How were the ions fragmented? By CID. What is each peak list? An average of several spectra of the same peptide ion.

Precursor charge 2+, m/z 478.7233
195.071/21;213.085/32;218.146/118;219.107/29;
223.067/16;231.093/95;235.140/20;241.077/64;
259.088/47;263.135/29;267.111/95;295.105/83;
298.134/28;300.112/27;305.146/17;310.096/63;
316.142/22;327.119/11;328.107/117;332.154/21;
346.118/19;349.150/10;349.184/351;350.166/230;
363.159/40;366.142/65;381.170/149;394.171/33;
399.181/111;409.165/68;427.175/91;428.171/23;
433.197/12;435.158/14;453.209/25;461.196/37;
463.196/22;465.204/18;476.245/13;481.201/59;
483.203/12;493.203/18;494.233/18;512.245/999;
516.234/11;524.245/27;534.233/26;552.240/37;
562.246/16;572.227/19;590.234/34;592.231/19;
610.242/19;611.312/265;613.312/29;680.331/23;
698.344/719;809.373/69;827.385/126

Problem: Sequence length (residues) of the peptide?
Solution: Number of residues: 8.

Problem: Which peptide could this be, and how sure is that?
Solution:
1. EESVYMAK [0.99]

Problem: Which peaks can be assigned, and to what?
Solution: y2 (218.15) | y3 (349.18) | y4 (512.25) | y5 (611.31) | y6 (698.34) | y7 (827.39) | b2 (259.09) | b3 (346.12) | y4-H2O (494.23) | y6-H2O (680.33) | y7-H2O (809.37) | b2-H2O (241.08) | b3-H2O (328.11) | b4-H2O (427.18) | b5-H2O (590.23) | a2 (231.09) | internal VY-CO (235.14) | internal VY (263.14) | internal YM-CO (267.11) | internal YM (295.11) | internal ESV-H2O (298.13) | internal ESV (316.14) | internal SVY-H2O (332.15) | internal SVY (350.17) | internal YMA (366.14) | internal VYM (394.17) | internal VYMA (465.20) | internal SVYM (481.20) | b4-H2O iso1 (428.17)

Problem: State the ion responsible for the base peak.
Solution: Assignment for m/z 512.245: y4, i.e. the last 4 residues (YMAK), charge 1+.